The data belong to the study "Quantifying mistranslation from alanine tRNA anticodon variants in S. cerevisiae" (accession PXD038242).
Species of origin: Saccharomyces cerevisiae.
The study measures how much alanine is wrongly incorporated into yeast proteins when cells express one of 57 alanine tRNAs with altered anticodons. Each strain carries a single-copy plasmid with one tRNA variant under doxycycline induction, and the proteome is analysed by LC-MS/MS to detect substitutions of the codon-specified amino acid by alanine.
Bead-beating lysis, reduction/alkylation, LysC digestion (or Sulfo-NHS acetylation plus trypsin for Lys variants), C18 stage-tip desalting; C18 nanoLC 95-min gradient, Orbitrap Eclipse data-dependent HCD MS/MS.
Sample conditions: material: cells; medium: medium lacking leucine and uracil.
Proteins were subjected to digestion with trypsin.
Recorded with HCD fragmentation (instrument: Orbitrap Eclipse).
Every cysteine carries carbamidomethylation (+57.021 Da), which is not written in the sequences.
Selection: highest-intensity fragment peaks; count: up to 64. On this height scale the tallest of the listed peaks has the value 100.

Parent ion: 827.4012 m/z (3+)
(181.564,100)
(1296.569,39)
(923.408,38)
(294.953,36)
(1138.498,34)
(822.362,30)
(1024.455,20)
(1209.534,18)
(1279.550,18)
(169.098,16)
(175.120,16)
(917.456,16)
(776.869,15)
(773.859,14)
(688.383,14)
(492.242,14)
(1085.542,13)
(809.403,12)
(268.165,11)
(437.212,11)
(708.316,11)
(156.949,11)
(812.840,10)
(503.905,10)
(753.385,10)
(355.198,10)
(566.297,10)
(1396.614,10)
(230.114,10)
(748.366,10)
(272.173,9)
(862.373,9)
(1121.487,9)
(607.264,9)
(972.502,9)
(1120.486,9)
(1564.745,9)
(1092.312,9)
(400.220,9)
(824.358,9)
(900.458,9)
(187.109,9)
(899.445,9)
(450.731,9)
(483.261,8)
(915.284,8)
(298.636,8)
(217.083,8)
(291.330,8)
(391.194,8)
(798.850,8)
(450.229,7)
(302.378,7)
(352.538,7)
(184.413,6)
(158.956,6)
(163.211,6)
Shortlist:
- VSETTK[Acetyl]TQPAVSANTTNTDTSER (prob. 99%)
Modifications: acetylation on K6
Calculated monoisotopic mass: 2479.1674 Da
Mass error: +5.8 ppm
Bond coverage: 14 of 22
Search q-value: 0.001
Organism: Saccharomyces cerevisiae
Observed mass: 2479.182 Da
Ions assigned:
169.098: b2-18
175.120: y1
187.109: b2
217.083: int. SE
230.114: int. TQ
268.165: int. PAV
355.198: int. PAVS
391.194: y3
400.220: int. K[Acetyl]TQ
450.229: b8-18^2
492.242: y4
607.264: y5
708.316: y6
773.859: y15-17^2
822.362: y7
899.445: b8-18
917.456: b8
923.408: y8
1024.455: y9
1085.542: b10
1120.486: y10-18
1121.487: y10-18 iso1
1138.498: y10
1209.534: y11
1279.550: y12-17
1296.569: y12